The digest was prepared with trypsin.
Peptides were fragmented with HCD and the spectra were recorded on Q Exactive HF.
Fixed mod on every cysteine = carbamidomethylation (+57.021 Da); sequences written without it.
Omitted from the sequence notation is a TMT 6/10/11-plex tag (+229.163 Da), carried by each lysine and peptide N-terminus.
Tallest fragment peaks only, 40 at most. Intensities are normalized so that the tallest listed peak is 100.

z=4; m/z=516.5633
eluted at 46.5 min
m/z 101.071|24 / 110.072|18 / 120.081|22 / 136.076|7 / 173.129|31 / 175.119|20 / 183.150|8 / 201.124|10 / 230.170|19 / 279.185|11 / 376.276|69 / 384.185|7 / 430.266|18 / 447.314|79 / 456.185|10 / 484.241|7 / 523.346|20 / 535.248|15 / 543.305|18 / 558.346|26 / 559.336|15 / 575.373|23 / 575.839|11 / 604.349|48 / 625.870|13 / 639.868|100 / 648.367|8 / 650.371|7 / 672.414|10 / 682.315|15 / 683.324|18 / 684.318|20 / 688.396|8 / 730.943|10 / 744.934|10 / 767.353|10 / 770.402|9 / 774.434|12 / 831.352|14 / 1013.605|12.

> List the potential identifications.
ISEILLDHGAPIQAK, confident, 99%

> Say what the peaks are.
101.071 = imm. Q, 110.072 = imm. H, 230.170 = tag ion, 376.276 = y1+, 447.314 = y2+, 558.346 = y3-NH3+, 575.373 = y3+, 575.839 = b8++, 604.349 = b9++, 639.868 = b10++, 672.414 = b4+, 688.396 = b11++, 744.934 = b12++, 1013.605 = b7+

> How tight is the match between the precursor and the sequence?
Theoretical m/z 516.5621; mass error +2.4 ppm.

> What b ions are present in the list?
b4, b7, b8, b9, b10, b11 and b12.